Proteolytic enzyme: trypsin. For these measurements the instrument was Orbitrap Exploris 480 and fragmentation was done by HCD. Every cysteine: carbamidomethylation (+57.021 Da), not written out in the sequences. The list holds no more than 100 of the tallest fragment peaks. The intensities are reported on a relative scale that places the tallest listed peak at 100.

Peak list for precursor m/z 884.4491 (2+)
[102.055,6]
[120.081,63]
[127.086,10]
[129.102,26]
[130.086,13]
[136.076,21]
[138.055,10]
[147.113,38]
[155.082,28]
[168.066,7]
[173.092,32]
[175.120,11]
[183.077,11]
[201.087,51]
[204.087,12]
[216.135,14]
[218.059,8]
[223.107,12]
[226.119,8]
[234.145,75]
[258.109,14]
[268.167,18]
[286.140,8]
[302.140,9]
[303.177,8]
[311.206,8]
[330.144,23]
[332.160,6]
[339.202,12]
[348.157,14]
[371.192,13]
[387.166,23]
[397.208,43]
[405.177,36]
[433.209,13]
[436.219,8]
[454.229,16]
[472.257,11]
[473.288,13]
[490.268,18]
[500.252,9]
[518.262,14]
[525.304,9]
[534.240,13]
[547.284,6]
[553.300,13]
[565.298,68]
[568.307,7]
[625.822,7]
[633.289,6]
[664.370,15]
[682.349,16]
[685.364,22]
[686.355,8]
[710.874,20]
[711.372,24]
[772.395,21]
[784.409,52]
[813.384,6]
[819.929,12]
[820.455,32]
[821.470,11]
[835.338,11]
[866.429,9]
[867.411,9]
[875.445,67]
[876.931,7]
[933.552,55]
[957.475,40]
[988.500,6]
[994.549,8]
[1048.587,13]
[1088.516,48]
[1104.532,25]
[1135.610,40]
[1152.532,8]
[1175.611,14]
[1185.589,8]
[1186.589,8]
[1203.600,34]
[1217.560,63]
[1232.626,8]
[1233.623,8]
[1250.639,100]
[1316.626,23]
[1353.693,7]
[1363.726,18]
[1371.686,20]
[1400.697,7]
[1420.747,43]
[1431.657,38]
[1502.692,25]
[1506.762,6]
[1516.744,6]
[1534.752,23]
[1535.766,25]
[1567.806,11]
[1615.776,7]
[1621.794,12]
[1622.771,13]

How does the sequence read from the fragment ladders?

The precursor appears at m/z 884.4491 with charge 2+; its neutral mass is 1766.884 Da.

For the y series, read from the C-terminus and start from water plus a proton (19.018):
y1 147.113: +128.095 = K
y2 234.145: +87.032 = S
y3 397.208: +163.063 = Y
y5 565.298: +168.090 = a gap that may be A + P (this step gives no order)
y6 664.370: +99.072 = V
y8 933.552: +269.182 = a gap that may be L/I + R (this step gives no order)
y9 1048.587: +115.035 = D
y10 1135.610: +87.023 = S
y11 1250.639: +115.029 = D
y12 1363.726: +113.087 = L/I
y13 1420.747: +57.021 = G
y14 1567.806: +147.059 = F
From the last y ion up to MH+: 200.08 = a gap that may be A + E (this step gives no order)

Reading from the N-terminal end, the b series starts at a proton (1.007):
b2 201.087: +200.080 = a gap that may be A + E (this step gives no order)
b3 348.157: +147.070 = F
b4 405.177: +57.020 = G
b5 518.262: +113.085 = L/I
b6 633.289: +115.027 = D
b? 1104.532: +471.243 = a gap that this step does not resolve
b? 1203.600: +99.068 = V
b? 1371.686: +168.086 = a gap that may be A + P (this step gives no order)
b? 1534.752: +163.066 = Y
b? 1621.794: +87.042 = S
Whole peptide (MH+, less water) minus the last b ion: 128.09 = K

Reading, N- to C-terminus: <gap 200.080>FGLDSD<gap 269.182>V<gap 168.086>YSK (unresolved stretches are given as masses). L is written for L/I.

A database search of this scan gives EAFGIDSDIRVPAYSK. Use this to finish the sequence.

EA weighs 200.080, for the gap of 200.080.
IR weighs 269.185, for the gap of 269.182.
PA weighs 168.090, for the gap of 168.086.
The whole peptide comes to 1766.884 Da, against 1766.884 measured.

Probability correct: 99%
Peak assignments:
1250.639 → y11
234.145 → y2
565.298 → y5
875.445 → precursor-H2O++
120.081 → imm(F)
933.552 → y8
784.409 → y14++
201.087 → b2
397.208 → y3
1420.747 → y13
1135.610 → y10
147.113 → y1
405.177 → b4
1203.600 → b11
173.092 → a2
129.102 → y1-H2O
1104.532 → b10
1535.766 → b14 isotope
711.372 → y13++ isotope
1534.752 → b14
387.166 → b4-H2O
330.144 → b3-H2O
136.076 → imm(Y)
710.874 → y13++
1371.686 → b13
268.167 → int(VPA)
490.268 → a5
1363.726 → y12
664.370 → y6
518.262 → b5
1175.611 → a11
348.157 → b3
216.135 → y2-H2O
130.086 → y1-NH3
433.209 → int(FGID)
1048.587 → y9
1621.794 → b15
819.929 → y15++
183.077 → b2-H2O
1567.806 → y14
500.252 → b5-H2O
1233.623 → y11-H2O isotope
686.355 → b13++
1186.589 → b11-H2O isotope
1232.626 → y11-H2O
1185.589 → b11-H2O
286.140 → int(GID)
568.307 → y10++
625.822 → y11++
102.055 → a1
332.160 → int(PAY)
1506.762 → a14
547.284 → y5-H2O
633.289 → b6
1516.744 → b14-H2O